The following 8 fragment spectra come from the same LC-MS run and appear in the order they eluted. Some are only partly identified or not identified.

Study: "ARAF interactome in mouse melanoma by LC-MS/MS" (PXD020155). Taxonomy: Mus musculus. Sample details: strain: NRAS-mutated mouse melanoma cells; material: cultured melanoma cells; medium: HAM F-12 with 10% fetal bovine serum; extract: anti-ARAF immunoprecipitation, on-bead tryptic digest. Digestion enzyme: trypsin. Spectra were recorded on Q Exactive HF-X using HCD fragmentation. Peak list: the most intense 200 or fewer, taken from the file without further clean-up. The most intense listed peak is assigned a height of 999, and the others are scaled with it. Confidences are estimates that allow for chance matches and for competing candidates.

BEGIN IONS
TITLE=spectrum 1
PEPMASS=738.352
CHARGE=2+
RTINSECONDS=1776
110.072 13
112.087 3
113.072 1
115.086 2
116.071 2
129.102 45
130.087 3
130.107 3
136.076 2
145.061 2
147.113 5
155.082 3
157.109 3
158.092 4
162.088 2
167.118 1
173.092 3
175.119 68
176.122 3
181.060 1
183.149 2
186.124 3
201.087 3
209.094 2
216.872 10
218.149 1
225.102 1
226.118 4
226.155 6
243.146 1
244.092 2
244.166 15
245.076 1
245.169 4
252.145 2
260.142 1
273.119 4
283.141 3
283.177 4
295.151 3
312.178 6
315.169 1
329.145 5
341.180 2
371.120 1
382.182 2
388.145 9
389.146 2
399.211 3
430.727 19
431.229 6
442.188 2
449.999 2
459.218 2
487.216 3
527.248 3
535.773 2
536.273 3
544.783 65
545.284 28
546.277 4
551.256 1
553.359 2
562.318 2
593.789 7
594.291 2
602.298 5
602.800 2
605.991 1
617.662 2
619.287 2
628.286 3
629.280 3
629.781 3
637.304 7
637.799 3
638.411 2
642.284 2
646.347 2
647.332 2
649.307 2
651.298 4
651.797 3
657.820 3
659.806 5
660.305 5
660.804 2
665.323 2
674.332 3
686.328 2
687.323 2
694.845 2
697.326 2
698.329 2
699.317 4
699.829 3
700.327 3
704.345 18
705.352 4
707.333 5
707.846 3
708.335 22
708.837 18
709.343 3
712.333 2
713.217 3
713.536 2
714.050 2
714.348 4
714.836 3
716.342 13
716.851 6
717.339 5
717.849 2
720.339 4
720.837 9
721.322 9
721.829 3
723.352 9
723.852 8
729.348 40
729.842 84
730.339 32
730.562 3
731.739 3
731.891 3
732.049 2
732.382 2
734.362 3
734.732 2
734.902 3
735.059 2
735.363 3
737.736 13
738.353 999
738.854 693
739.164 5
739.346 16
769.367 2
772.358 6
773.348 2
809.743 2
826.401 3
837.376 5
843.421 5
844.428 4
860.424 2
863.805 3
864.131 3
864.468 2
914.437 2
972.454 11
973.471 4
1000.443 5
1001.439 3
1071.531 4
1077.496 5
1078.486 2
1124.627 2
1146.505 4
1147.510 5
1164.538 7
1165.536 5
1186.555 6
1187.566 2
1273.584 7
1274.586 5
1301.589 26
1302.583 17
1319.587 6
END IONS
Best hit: SGQDVERGTFSHR 99%
Share of listed intensity explained: 83%
Observed mass: 1474.689 Da
Specificity: one end was not made by the enzyme
Peaks accounted for:
110.072 → immonium H
112.087 → immonium R-17
145.061 → b2
157.109 → y1-18
158.092 → y1-17
175.119 → y1
176.122 → y1 isotope
244.092 → QD internal
273.119 → b3
295.151 → y2-17
312.178 → y2
371.120 → b4-17
382.182 → y3-17
388.145 → b4
389.146 → b4 isotope
399.211 → y3
430.727 → y7^2
431.229 → y7^2 isotope
459.218 → a5
487.216 → b5
535.773 → y9-18^2
536.273 → y9-17^2
544.783 → y9^2
545.284 → y9^2 isotope
546.277 → y4
593.789 → y10-17^2
594.291 → y10-17^2 isotope
602.298 → y10^2
602.800 → y10^2 isotope
642.284 → b12-18^2
647.332 → y5
651.298 → b12^2
651.797 → b12^2 isotope
657.820 → y11-17^2
694.845 → y12^2
704.345 → y6
705.352 → y6 isotope
729.348 → precursor-18^2
729.842 → precursor-17^2
730.339 → precursor-17^2 isotope
738.353 → precursor^2
738.854 → precursor^2 isotope
772.358 → b7
843.421 → y7-17
844.428 → y7-17 isotope
972.454 → y8-17
1071.531 → y9-17
1077.496 → b10
1146.505 → b11-18
1147.510 → b11-17
1164.538 → b11
1165.536 → b11 isotope
1186.555 → y10-17
1187.566 → y10-17 isotope
1273.584 → a12
1274.586 → a12 isotope
1301.589 → b12
1302.583 → b12 isotope

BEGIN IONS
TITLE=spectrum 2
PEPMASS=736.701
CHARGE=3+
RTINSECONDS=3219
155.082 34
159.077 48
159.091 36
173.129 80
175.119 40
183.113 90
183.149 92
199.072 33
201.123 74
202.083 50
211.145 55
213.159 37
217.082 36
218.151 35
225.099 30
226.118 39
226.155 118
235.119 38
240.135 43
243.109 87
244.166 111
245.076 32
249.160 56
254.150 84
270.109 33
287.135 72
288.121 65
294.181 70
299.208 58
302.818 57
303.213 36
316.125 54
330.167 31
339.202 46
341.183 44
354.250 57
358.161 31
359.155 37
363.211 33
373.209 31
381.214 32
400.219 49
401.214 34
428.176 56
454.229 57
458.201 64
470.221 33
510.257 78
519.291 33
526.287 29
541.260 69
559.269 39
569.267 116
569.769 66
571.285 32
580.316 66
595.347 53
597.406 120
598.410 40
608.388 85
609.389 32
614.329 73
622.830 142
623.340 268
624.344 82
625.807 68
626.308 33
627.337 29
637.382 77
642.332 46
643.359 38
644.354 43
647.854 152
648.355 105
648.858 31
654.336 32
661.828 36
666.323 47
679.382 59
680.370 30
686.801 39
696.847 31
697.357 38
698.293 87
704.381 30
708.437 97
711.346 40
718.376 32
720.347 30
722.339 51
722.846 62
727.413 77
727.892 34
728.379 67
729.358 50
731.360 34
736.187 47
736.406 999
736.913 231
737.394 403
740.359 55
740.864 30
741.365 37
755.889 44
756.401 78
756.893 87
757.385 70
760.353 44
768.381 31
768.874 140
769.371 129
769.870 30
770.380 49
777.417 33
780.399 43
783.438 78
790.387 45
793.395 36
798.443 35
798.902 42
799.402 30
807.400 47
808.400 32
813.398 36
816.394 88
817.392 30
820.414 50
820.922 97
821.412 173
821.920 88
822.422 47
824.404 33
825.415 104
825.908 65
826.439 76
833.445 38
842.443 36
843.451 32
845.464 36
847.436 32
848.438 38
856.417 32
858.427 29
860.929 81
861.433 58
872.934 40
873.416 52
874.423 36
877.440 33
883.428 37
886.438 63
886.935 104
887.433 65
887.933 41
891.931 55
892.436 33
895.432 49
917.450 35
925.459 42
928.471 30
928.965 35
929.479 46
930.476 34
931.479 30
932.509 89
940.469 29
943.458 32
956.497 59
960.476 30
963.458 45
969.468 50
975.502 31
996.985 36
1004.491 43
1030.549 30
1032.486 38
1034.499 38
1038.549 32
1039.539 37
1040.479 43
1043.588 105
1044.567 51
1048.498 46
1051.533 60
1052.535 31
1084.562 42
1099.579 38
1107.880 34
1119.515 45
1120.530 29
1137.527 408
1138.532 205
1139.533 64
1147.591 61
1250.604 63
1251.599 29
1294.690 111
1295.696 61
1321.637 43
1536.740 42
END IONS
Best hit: LSASEALGSAALPSHSSAISQHS 99%
Share of listed intensity explained: 27%
Protein match: Alpha-ketoglutarate dehydrogenase component 4 (Kgd4, Q9CQX8)
Observed mass: 2207.081 Da
Specificity: one end was not made by the enzyme
Peaks accounted for:
173.129 → a2
183.113 → b2-18
201.123 → b2
225.099 → y2-18
243.109 → y2
244.166 → a3
254.150 → b3-18
270.109 → ASE-18 internal
287.135 → GSAA internal
288.121 → ASE internal
341.183 → b4-18
359.155 → ASEA internal
400.219 → AISQ internal
458.201 → y4
470.221 → b5-18
541.260 → b6-18
559.269 → b6
569.267 → y11^2
569.769 → y11^2 isotope
571.285 → y5
625.807 → y12^2
626.308 → y12^2 isotope
642.332 → y6
654.336 → b7-18
696.847 → b15^2
711.346 → y7-18
729.358 → y7
731.360 → b16-18^2
740.359 → y15^2
740.864 → y15^2 isotope
741.365 → y15^2 2nd isotope
760.353 → y16-17^2
768.874 → y16^2
769.371 → y16^2 isotope
769.870 → y16^2 2nd isotope
816.394 → b9
817.392 → b9 isotope
825.415 → y17^2
860.929 → y18^2
861.433 → y18^2 isotope
925.459 → y19^2
940.469 → b11-18
960.476 → y20-17^2
1004.491 → y21^2
1040.479 → y10
1119.515 → y11-18
1137.527 → y11
1138.532 → y11 isotope
1139.533 → y11 2nd isotope
1250.604 → y12
1251.599 → y12 isotope
1321.637 → y13
1536.740 → y16

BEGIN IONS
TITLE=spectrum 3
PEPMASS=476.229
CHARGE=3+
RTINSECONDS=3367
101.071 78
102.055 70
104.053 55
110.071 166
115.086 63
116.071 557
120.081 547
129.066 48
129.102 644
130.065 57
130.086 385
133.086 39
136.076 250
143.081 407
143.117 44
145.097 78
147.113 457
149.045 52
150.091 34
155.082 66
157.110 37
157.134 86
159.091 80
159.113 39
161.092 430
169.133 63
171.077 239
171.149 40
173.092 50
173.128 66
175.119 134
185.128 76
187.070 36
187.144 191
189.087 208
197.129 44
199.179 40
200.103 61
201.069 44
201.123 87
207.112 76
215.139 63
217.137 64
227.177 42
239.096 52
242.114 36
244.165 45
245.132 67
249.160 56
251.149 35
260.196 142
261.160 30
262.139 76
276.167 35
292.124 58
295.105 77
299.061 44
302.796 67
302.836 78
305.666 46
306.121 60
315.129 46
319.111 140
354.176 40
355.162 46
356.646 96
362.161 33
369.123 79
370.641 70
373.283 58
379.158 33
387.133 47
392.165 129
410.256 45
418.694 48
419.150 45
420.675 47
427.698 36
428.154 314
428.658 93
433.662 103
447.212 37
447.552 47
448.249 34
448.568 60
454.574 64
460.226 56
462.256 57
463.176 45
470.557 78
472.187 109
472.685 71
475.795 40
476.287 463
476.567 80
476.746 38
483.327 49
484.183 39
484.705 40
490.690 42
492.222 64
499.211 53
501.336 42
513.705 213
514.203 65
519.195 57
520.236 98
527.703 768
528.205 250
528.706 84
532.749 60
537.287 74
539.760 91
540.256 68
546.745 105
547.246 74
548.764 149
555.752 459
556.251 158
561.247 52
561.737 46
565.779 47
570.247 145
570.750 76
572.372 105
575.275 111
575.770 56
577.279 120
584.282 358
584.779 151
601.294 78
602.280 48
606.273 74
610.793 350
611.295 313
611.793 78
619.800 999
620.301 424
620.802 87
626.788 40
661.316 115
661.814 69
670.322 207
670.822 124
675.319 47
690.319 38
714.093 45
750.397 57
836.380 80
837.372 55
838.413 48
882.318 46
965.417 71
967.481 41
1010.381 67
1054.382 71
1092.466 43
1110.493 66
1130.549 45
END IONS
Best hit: STAALEEDAQILK plus a calcium ion in place of two protons (+37.947 Da), site not determined 90%
Observed mass: 1425.665 Da
Peaks accounted for:
101.071 → immonium Q
102.055 → immonium E
129.102 → y1-18
130.086 → y1-17
147.113 → y1
161.092 → a2
171.077 → b2-18
187.144 → y3^2
189.087 → b2
242.114 → b3-18
260.196 → y2
315.129 → DAQ internal
373.283 → y3
418.694 → y7-18^2
427.698 → y7^2
470.557 → precursor-17^3
483.327 → y4-18
492.222 → y8^2
501.336 → y4
539.760 → y9-18^2
548.764 → y9^2
572.372 → y5
575.275 → y10-18^2
584.282 → y10^2
584.779 → y10^2 isotope
610.793 → y11-18^2
611.295 → y11-18^2 isotope
611.793 → y11-18^2 2nd isotope
619.800 → y11^2
620.301 → y11^2 isotope
620.802 → y11^2 2nd isotope
661.316 → y12-18^2
661.814 → y12-18^2 isotope
670.322 → y12^2
670.822 → y12^2 isotope
836.380 → y7-18
837.372 → y7-17
965.417 → y8-18

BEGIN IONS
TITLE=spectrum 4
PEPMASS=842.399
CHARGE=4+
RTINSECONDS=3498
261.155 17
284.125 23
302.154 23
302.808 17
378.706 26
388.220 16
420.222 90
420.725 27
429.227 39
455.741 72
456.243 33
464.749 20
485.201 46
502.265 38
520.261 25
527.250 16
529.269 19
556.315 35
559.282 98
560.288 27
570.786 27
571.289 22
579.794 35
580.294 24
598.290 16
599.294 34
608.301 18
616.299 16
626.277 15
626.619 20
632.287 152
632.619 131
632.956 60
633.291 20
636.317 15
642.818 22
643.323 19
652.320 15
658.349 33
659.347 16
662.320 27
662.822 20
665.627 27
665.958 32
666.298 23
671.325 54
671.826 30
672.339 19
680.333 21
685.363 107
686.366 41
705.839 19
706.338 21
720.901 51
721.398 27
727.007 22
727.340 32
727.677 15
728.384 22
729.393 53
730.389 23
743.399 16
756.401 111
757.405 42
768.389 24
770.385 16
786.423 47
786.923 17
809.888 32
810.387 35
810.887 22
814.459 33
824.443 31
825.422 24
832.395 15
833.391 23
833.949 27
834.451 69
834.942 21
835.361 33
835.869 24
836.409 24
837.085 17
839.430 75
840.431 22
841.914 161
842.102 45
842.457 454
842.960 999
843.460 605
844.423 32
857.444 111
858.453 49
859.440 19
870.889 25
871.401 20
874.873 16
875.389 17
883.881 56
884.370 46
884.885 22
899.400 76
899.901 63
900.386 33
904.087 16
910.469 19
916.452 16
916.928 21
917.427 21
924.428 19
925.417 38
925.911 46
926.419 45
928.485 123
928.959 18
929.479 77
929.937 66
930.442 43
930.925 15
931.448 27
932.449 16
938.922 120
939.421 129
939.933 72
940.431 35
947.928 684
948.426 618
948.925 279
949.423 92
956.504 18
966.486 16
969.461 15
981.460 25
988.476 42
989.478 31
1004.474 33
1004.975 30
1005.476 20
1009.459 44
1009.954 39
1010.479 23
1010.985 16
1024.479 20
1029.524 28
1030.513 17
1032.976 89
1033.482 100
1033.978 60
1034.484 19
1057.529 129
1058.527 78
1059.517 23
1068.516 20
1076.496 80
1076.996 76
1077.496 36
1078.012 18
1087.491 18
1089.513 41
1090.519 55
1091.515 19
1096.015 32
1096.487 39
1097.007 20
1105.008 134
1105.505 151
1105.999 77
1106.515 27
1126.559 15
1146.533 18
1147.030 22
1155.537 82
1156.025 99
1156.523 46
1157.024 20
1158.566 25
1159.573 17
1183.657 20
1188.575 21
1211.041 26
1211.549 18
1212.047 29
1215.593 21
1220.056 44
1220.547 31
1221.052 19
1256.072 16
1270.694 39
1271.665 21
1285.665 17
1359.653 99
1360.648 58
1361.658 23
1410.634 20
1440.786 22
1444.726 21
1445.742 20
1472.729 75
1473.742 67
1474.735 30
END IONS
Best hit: unidentified
Observed mass: 3365.567 Da

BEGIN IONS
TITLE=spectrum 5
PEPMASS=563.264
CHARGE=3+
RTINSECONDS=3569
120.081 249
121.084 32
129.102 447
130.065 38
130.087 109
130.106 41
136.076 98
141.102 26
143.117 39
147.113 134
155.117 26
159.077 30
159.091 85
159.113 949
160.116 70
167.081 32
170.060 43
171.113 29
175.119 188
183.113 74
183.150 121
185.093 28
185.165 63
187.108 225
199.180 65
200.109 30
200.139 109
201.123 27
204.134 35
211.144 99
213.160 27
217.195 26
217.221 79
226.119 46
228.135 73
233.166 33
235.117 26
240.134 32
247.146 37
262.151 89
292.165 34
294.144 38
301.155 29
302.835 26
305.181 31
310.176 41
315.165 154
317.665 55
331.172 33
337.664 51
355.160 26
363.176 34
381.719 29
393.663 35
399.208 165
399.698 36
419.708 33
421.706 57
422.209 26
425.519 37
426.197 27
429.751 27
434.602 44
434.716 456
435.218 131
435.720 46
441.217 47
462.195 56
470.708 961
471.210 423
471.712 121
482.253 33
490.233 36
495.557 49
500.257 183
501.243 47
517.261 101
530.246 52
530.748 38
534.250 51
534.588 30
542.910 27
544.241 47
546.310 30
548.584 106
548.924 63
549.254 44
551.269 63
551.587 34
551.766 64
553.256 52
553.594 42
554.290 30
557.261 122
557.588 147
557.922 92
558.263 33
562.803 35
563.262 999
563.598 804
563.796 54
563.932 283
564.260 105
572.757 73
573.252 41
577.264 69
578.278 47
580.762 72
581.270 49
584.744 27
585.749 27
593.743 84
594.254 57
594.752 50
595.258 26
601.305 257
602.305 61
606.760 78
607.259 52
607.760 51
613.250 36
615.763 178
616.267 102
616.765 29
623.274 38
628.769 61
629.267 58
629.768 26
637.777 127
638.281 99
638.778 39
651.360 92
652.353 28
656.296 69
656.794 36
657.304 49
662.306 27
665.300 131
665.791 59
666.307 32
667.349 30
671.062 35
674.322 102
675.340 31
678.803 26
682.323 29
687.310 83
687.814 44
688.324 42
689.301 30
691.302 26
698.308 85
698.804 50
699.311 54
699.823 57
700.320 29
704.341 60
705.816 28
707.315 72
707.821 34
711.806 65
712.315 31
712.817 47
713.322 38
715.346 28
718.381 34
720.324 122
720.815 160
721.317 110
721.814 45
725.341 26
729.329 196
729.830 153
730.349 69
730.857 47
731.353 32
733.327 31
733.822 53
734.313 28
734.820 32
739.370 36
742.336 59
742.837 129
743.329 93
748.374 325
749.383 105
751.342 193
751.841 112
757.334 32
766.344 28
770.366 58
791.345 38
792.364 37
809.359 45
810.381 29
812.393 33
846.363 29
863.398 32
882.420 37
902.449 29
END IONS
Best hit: SVQVPIYDFTTHSR with a calcium ion in place of two protons (+37.947 Da) (unlocalised) 90%
Protein match: Uridine-cytidine kinase-like 1 (Uckl1, Q91YL3)
Observed mass: 1686.770 Da
Peaks accounted for:
120.081 → immonium F
121.084 → immonium F isotope
136.076 → immonium Y
159.113 → a2
160.116 → a2 isotope
175.119 → y1
187.108 → b2
200.109 → y3^2
262.151 → y2
301.155 → y5^2
315.165 → b3
399.208 → y3
500.257 → y4
534.250 → y13^3
534.588 → y13^3 isotope
557.261 → precursor-18^3
557.588 → precursor-17^3
557.922 → precursor-17^3 isotope
563.262 → precursor^3
563.598 → precursor^3 isotope
563.932 → precursor^3 2nd isotope
601.305 → y5
602.305 → y5 isotope
628.769 → y10-18^2
629.267 → y10-18^2 isotope
629.768 → y10-18^2 2nd isotope
637.777 → y10^2
638.281 → y10^2 isotope
638.778 → y10^2 2nd isotope
678.803 → y11-17^2
687.310 → y11^2
687.814 → y11^2 isotope
742.336 → y12-18^2
748.374 → y6
749.383 → y6 isotope
751.342 → y12^2
751.841 → y12^2 isotope
757.334 → b13^2
792.364 → y13-17^2

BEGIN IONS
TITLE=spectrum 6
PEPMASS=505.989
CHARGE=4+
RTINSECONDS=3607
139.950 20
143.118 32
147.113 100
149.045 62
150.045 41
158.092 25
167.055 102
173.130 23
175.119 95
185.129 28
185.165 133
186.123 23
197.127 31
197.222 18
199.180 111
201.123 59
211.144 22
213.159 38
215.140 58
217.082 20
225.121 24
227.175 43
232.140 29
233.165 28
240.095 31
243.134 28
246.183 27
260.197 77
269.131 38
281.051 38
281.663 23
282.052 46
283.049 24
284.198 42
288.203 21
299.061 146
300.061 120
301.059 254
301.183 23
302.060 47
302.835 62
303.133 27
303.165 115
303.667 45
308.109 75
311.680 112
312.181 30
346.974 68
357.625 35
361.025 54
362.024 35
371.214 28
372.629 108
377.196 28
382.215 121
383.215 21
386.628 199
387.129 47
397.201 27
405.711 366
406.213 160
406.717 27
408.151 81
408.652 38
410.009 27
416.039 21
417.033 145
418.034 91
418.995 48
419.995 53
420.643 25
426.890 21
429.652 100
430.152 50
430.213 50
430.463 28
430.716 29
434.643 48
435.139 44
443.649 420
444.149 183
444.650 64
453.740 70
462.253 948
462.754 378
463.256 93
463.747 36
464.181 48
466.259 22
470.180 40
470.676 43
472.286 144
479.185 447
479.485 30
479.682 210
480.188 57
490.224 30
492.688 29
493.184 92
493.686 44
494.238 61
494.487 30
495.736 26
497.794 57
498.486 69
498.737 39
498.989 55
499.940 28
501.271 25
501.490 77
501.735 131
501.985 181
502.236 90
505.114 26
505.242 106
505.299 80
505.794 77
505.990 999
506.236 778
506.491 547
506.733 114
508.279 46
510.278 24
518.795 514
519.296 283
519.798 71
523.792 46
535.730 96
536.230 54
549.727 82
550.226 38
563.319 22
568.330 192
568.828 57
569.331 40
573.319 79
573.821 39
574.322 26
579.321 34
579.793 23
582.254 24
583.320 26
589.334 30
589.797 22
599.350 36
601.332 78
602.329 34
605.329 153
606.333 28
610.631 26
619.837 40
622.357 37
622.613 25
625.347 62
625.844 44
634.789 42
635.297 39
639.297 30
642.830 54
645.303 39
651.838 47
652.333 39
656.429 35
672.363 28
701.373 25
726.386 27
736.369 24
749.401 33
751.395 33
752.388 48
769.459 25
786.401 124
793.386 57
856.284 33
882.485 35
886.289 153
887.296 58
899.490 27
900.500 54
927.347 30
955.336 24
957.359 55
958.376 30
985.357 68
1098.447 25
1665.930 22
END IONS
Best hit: SSEMGIENVILGMPHRGR with a calcium ion in place of two protons (+37.947 Da) (unlocalised) 90%
Protein match: 2-oxoglutarate dehydrogenase-like, mitochondrial (Ogdhl, E9Q7L0)
Observed mass: 2019.927 Da
Peaks accounted for:
158.092 → y1-17
175.119 → y1
232.140 → y2
284.198 → ILG internal
303.165 → y5-17^2
303.667 → y5-17^2 isotope
311.680 → y5^2
312.181 → y5^2 isotope
371.214 → y3-17
377.196 → y6^2
397.201 → y7-17^2
405.711 → y7^2
406.213 → y7^2 isotope
406.717 → y7^2 2nd isotope
430.213 → y15^4
430.463 → y15^4 isotope
430.716 → y15^4 2nd isotope
453.740 → y8-17^2
462.253 → y8^2
462.754 → y8^2 isotope
463.256 → y8^2 2nd isotope
501.490 → precursor-18^4
501.735 → precursor-17^4
501.985 → precursor-17^4 isotope
502.236 → precursor-17^4 2nd isotope
505.990 → precursor^4
506.236 → precursor^4 isotope
506.491 → precursor^4 2nd isotope
508.279 → y4-17
510.278 → y9-17^2
518.795 → y9^2
519.296 → y9^2 isotope
519.798 → y9^2 2nd isotope
568.330 → y10^2
568.828 → y10^2 isotope
569.331 → y10^2 2nd isotope
605.329 → y5-17
606.333 → y5-17 isotope
622.357 → y5
625.347 → y11^2
625.844 → y11^2 isotope
645.303 → y17^3
736.369 → y6-17
793.386 → y7-17
886.289 → b8
887.296 → b8 isotope
957.359 → a9
985.357 → b9
1098.447 → b10

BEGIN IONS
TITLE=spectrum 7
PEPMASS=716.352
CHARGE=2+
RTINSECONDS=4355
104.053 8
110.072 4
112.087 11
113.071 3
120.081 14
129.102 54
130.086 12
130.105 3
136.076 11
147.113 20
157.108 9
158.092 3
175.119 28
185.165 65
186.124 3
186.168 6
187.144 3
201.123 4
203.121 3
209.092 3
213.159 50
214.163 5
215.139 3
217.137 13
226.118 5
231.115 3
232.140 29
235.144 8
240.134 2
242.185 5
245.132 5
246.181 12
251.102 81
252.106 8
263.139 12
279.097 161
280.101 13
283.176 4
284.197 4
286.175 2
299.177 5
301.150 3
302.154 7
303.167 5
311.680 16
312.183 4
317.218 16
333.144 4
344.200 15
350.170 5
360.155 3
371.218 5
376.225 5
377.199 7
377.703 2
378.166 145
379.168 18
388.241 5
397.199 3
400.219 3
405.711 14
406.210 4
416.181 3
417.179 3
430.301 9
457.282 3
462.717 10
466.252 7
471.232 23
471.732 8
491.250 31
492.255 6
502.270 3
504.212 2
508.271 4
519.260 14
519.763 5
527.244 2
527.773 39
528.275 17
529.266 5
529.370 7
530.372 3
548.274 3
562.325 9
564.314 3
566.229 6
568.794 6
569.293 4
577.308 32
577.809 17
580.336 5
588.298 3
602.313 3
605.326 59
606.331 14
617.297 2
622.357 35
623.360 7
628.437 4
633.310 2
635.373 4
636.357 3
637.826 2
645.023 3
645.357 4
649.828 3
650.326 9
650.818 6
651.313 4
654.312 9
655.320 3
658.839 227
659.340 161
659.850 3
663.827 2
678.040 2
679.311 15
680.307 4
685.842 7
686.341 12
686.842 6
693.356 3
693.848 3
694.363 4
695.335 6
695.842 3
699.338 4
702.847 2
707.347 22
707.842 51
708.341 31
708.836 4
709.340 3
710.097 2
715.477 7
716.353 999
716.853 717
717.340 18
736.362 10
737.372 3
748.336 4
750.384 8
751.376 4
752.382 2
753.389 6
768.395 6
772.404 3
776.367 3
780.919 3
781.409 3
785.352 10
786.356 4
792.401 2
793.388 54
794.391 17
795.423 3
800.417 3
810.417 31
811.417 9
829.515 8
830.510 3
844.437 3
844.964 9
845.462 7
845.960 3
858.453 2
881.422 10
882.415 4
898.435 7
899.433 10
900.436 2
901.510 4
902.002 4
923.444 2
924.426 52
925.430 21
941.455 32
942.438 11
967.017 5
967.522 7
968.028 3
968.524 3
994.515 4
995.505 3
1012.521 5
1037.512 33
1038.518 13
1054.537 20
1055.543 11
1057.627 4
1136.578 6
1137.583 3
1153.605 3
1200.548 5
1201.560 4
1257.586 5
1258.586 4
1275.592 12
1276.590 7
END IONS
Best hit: DYVIMGMPHRGR 99%
Share of listed intensity explained: 85%
Protein match: 2-oxoglutarate dehydrogenase complex component E1 (Ogdh, Q60597)
Observed mass: 1430.689 Da
Specificity: one end was not made by the enzyme
Peaks accounted for:
104.053 → immonium M
110.072 → immonium H
112.087 → immonium R-17
136.076 → immonium Y
157.108 → y1-18
158.092 → y1-17
175.119 → y1
185.165 → VI-28 internal
186.168 → VI-28 internal isotope
213.159 → VI internal
214.163 → VI internal isotope
217.137 → IM-28 internal
232.140 → y2
235.144 → YV-28 internal
245.132 → IM internal
251.102 → a2
252.106 → a2 isotope
263.139 → YV internal
279.097 → b2
280.101 → b2 isotope
302.154 → IMG internal
344.200 → VIM internal
350.170 → a3
360.155 → b3-18
371.218 → y3-17
376.225 → YVI internal
377.199 → y6^2
377.703 → y6^2 isotope
378.166 → b3
379.168 → b3 isotope
388.241 → y3
397.199 → y7-17^2
405.711 → y7^2
406.210 → y7^2 isotope
462.717 → y8-17^2
471.232 → y8^2
471.732 → y8^2 isotope
491.250 → b4
492.255 → b4 isotope
508.271 → y4-17
519.260 → y9-17^2
519.763 → y9-17^2 isotope
527.773 → y9^2
528.275 → y9^2 isotope
568.794 → y10-17^2
569.293 → y10-17^2 isotope
577.308 → y10^2
577.809 → y10^2 isotope
605.326 → y5-17
606.331 → y5-17 isotope
622.357 → y5
623.360 → y5 isotope
650.326 → y11-17^2
651.313 → a6
658.839 → y11^2
659.340 → y11^2 isotope
679.311 → b6
707.347 → precursor-18^2
707.842 → precursor-17^2
708.341 → precursor-17^2 isotope
708.836 → precursor-17^2 2nd isotope
709.340 → precursor-17^2 3rd isotope
716.353 → precursor^2
716.853 → precursor^2 isotope
736.362 → y6-17
737.372 → y6-17 isotope
753.389 → y6
793.388 → y7-17
794.391 → y7-17 isotope
810.417 → y7
811.417 → y7 isotope
924.426 → y8-17
925.430 → y8-17 isotope
941.455 → y8
1037.512 → y9-17
1038.518 → y9-17 isotope
1054.537 → y9
1055.543 → y9 isotope
1136.578 → y10-17
1137.583 → y10-17 isotope
1153.605 → y10
1257.586 → b11
1258.586 → b11 isotope

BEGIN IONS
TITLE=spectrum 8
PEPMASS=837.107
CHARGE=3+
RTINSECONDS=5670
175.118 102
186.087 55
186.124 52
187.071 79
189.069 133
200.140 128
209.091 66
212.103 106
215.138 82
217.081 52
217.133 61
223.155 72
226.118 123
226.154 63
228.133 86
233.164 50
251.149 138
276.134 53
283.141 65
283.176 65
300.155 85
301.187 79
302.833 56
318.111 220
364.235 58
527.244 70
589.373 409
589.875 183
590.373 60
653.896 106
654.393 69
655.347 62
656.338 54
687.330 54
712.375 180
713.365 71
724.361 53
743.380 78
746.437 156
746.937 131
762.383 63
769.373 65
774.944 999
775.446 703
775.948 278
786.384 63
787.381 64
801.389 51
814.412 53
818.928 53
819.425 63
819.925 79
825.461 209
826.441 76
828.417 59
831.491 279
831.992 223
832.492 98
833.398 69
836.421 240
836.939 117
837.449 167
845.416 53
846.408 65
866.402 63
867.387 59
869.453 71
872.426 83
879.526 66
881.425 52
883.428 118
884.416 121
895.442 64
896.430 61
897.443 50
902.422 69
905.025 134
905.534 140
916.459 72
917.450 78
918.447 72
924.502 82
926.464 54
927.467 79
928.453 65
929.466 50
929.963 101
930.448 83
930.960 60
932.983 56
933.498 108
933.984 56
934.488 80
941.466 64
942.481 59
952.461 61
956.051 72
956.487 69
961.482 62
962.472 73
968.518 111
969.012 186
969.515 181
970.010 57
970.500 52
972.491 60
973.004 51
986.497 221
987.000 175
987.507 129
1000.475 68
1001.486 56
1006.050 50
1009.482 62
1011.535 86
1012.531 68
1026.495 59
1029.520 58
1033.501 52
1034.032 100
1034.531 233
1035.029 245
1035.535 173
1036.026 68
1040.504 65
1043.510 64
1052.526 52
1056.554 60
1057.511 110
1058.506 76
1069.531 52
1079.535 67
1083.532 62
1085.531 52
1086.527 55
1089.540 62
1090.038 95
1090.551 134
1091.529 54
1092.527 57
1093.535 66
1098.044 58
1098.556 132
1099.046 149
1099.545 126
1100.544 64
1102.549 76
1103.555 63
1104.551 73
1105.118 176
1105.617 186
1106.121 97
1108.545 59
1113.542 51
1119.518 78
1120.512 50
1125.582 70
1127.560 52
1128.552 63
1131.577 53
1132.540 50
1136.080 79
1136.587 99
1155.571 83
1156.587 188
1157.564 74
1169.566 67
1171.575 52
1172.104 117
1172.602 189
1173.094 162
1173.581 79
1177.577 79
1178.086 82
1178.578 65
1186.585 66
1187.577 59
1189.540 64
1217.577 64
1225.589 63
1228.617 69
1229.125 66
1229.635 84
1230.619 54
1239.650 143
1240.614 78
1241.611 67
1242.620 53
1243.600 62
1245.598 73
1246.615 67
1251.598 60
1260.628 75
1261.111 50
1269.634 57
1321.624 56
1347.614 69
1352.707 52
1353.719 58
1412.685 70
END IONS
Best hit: MRLGDAVEQGVINNSVLGYFIGR picked at isotope +1 90%
Share of listed intensity explained: 14%
Protein match: Glycine--tRNA ligase (Gars1, Q9CZD3)
Observed mass: 2508.299 Da (M+1 peak)
Peaks accounted for:
175.118 → y1
655.347 → y5
712.375 → y6
743.380 → b7
818.928 → y15^2
819.425 → y15^2 isotope
819.925 → y15^2 2nd isotope
825.461 → y7
872.426 → b8
924.502 → y17-17^2
927.467 → b18^2
932.983 → y17^2
968.518 → y18^2
969.012 → y18^2 isotope
969.515 → y18^2 2nd isotope
970.010 → y18^2 3rd isotope
972.491 → a9
1000.475 → b9
1001.486 → b9 isotope
1057.511 → b10
1058.506 → b10 isotope
1102.549 → y21-17^2
1125.582 → y10
1156.587 → b11
1239.650 → y11
1269.634 → b12
1352.707 → y12
1353.719 → y12 isotope